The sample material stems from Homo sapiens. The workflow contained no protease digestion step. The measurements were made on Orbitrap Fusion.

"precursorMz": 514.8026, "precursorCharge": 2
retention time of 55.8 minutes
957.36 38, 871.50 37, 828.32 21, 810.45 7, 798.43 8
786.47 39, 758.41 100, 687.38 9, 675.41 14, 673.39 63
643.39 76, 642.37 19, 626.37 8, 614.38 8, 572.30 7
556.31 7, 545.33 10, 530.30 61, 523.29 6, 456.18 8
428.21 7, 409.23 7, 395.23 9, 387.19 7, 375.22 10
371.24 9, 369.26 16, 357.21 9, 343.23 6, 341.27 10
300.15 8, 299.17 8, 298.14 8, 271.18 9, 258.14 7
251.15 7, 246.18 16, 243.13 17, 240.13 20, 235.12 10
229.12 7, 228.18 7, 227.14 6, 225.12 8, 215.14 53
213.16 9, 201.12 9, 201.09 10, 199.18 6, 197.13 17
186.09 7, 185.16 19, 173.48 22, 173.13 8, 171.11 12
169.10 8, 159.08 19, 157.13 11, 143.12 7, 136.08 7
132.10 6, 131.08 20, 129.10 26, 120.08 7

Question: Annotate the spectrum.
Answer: 246.18 -> y2 +KV, 375.22 -> y3 +E, 545.33 -> y5 +GI, 673.39 -> y7 +GA, 786.47 -> y8 +L, 243.13 -> b2 +EL, 357.21 -> y3-H2O, 225.12 -> b2-H2O, 395.23 -> b4-H2O, 523.29 -> b6-H2O, 215.14 -> a2, 186.09 -> GAG internal, 299.17 -> LGAG internal, 300.15 -> GIE internal

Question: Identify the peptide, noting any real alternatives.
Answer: ELLGAGIEKV
Confidence: 99%

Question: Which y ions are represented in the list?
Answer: y2, y3, y5, y7 and y8.

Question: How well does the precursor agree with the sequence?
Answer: We calculate m/z 514.8030, so the error is -0.7 ppm.

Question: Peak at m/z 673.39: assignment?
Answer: The m/z 673.39 peak is y7, meaning the last 7 residues (GAGIEKV), charge 1+.

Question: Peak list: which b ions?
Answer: b2.